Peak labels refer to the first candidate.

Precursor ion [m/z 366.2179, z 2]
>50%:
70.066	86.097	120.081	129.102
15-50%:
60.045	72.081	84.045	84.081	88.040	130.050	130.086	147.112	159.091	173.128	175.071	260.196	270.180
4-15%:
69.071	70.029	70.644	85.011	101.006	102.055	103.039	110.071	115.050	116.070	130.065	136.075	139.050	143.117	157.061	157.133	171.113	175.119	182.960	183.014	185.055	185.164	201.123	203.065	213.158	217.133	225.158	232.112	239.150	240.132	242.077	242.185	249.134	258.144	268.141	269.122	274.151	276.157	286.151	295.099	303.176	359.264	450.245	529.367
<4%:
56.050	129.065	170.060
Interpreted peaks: y1 at 147.112 | y2 at 260.196 | y3 at 359.264 | y5 at 529.367 | b2 at 203.065 | y1-H2O at 129.102 | y1-NH3 at 130.086 | y2-H2O at 242.185 | b2-H2O at 185.055 | b3-H2O at 242.077 | a1 at 88.040 | a2 at 175.071 | SGL-H2O internal at 240.132 | SGL internal at 258.144 | GLV internal at 270.180 | imm S at 60.045 | imm V at 72.081 | imm K-NH3 at 84.081 | imm L/I at 86.097
Sequences that fit:
1. DSGLVLK - 45%
2. DSGLVIK - 45%
The I/L forms fit the peaks equally well.

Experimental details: Origin (species): Aspergillus niger. Recorded for this sample: extract: tryptic peptides. The protein sample was treated with trypsin for digestion. Run on Q Exactive.